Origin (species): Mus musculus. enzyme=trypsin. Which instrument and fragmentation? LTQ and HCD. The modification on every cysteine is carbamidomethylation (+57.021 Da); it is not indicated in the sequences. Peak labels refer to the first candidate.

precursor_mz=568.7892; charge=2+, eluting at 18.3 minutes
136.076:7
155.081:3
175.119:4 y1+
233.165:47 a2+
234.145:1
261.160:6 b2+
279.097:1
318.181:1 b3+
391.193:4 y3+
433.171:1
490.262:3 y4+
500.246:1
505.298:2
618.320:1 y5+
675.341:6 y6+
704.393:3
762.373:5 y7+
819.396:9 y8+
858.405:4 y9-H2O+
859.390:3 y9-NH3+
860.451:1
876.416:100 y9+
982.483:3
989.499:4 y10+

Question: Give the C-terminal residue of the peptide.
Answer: Arginine, symbol R.

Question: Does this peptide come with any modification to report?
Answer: No modifications to list.

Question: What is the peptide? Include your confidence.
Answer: FIGGSGQVSER, 99%

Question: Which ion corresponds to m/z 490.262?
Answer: Peak at m/z 490.262, assigned y4+: the last 4 residues (VSER), charge 1+.

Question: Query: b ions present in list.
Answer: b2 and b3.